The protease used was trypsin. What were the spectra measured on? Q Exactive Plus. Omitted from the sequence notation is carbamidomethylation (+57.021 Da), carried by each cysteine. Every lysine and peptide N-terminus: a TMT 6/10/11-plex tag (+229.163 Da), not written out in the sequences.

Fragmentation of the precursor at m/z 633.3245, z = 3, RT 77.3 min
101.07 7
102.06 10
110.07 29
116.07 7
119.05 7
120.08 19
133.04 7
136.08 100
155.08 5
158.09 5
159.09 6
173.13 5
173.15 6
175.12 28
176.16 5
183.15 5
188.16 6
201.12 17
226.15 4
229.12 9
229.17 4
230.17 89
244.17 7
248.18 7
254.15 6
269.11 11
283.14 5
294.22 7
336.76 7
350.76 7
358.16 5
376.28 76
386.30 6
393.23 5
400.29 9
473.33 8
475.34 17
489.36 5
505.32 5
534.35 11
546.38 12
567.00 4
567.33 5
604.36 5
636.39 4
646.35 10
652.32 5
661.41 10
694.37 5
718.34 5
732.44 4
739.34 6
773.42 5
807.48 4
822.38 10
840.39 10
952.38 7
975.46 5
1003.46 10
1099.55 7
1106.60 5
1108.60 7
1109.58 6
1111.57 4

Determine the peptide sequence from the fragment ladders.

The precursor's neutral mass is 1896.952 Da, given m/z 633.3245 and charge 3+.

From the C-terminus, the y series, with water plus one proton (19.018) as its origin:
y1 376.28: +357.26 = K(+229.16)
y2 475.34: +99.06 = V
y3 546.38: +71.04 = A
y4 661.41: +115.03 = D
y5 732.44: +71.03 = A
Intact peptide (MH+) less the final y ion: 1165.52 = unidentified residues

b-ion series, N-terminus onward, starting at 1.007 (a proton):
b1 393.23: +392.22 = Y with the terminal +229.16
b(n) 652.32: +259.09 = tentatively C(+57.02) + V, or M + Q, order unknown
b(n) 739.34: +87.02 = S
b(n) 840.39: +101.05 = T
b(n) 1003.46: +163.07 = Y

Joining the ladders at b 1003.46 and y 732.44: 163.07 = Y

Reading, N- to C-terminus: Y{259.09}STYYADAVK (unresolved stretches are given as masses).

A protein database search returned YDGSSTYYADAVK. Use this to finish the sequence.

The gap of 259.09 is DGS, calculated 259.080.
Peptide mass: 1896.951 Da (calculated).

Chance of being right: 99%
Explained peaks:
m/z 136.08: Imm-Y
m/z 230.17: intact tag
m/z 376.28: y(1)
m/z 393.23: b(1)
m/z 475.34: y(2)
m/z 546.38: y(3)
m/z 652.32: b(4)
m/z 661.41: y(4)
m/z 732.44: y(5)
m/z 739.34: b(5)
m/z 822.38: b(6)-H2O
m/z 840.39: b(6)
m/z 975.46: a(7)
m/z 1003.46: b(7)